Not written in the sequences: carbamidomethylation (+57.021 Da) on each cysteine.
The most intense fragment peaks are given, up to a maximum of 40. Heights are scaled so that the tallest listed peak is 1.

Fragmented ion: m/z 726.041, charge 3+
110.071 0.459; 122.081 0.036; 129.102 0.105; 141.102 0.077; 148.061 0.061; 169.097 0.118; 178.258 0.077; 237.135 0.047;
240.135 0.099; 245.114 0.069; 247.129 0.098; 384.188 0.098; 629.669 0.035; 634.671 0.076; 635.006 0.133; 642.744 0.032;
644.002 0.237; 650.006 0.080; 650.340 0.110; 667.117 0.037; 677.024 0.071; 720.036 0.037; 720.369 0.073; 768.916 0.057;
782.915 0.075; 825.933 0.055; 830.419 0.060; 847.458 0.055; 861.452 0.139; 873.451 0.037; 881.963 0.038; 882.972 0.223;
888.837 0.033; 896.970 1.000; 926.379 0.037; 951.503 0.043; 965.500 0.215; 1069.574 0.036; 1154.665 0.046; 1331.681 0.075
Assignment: IDNAPEERARGITINAAHVE - 0.90
Molecular formula: C91H150N30O32 | Bond coverage: 8 of 19 | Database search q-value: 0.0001 | Source protein: Elongation factor Tu, mitochondrial (TUFM, P49411) | Residues: 98-117 | Protein's organism: Homo sapiens | Observed mass: 2175.101 Da | Residues whose order the peaks leave open: I1-D2, N3-A4, P5-I14
Ions assigned: immonium H at 110.071; int. AP-CO at 141.102; y1 at 148.061; int. AP at 169.097; int. HV at 237.135; y2 at 247.129; y3 at 384.188; y18(3+) at 650.006; y18(3+) 13C at 650.340; parent-H2O(3+) at 720.036; parent-NH3(3+) at 720.369; b14(2+) at 768.916; b15(2+) at 825.933; b16(2+) at 861.452; y16-NH3(2+) at 873.451; y16(2+) at 881.963; b17(2+) at 896.970; b18(2+) at 965.500

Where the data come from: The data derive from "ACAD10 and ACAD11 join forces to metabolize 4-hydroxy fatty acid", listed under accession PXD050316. The sample was obtained from Homo sapiens. Experimental condition: material: cell lysate affinity pull-down; extract: anti-HA pull-down. The proteins underwent Glu-C digestion. The instrument in this experiment was Orbitrap Fusion Lumos; ions were fragmented by HCD.